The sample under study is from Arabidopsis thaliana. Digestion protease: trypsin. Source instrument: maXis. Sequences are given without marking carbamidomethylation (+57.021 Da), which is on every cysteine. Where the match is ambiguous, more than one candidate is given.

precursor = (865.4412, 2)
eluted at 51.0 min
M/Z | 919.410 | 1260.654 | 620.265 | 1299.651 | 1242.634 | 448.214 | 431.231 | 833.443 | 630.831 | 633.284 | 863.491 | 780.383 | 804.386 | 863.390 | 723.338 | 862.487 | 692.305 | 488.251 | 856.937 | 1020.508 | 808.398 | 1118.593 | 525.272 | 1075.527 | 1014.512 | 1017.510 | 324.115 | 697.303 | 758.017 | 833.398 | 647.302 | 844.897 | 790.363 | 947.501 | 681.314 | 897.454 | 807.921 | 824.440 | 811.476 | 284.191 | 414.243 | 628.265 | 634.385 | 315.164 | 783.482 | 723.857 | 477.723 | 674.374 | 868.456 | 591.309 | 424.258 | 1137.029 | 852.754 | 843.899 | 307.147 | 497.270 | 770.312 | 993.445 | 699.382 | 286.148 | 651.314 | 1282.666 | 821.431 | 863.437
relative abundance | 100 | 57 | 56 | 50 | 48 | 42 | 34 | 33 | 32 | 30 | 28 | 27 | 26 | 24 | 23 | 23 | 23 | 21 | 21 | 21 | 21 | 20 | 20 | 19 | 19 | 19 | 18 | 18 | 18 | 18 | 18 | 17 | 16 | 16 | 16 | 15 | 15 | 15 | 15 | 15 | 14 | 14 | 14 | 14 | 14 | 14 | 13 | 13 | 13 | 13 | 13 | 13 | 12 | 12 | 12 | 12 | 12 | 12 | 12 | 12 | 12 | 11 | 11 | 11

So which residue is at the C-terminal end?
R (arginine).

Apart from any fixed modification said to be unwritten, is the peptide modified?
Yes, the peptide carries oxidation on M4 and deamidation on N13.

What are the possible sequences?
1. LGLM[+15.9949]GPLIDLAGN[+0.9840]GTDR, 0.99

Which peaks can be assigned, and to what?
b3 (284.191) | b4 (431.231) | y4 (448.214) | b5 (488.251) | y6 (620.265) | y14++ (723.857) | y15++ (780.383) | a8 (783.482) | y8 (804.386) | b8 (811.476) | precursor-CH4SO++ (833.443) | precursor-NH3++ (856.937) | y9 (919.410) | y12 (1242.634) | b13 (1282.666) | y13 (1299.651)

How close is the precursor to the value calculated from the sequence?
The theoretical m/z is 865.4431, which gives an error of -2.2 ppm.

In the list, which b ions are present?
b3, b4, b5, b8 and b13.